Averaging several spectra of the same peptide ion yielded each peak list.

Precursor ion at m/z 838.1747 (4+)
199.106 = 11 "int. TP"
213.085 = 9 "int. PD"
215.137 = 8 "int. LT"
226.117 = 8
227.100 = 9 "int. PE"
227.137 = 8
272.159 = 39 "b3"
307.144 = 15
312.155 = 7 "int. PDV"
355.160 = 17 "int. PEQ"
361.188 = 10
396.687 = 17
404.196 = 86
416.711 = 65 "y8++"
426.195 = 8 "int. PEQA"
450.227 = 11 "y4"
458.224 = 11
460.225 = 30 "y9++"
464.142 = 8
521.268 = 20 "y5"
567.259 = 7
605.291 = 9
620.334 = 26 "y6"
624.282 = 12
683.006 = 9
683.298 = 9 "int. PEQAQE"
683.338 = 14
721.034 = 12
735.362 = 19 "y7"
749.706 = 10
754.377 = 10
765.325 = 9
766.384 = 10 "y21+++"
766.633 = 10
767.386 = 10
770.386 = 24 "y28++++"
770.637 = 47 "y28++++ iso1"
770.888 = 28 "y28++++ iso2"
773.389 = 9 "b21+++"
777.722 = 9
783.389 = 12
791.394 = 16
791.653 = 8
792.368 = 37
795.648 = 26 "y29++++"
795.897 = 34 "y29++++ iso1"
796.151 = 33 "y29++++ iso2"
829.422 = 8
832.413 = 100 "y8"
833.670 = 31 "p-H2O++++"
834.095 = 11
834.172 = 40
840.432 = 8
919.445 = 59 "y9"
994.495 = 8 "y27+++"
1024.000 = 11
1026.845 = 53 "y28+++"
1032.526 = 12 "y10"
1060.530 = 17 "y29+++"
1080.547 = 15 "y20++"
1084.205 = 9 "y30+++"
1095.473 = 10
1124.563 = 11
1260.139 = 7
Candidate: VATPEQAQEVHAAVRDWLTTNISPDVASSTR 90%
Elemental formula: C143H229N43O50 | Share of listed intensity explained: 63% | Bond coverage: 13 of 30 | Order not fixed by the main ion series: E5-V10, A12-N21, S28-R31

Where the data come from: The sample originates from Zea mays. Dissociation method: CID.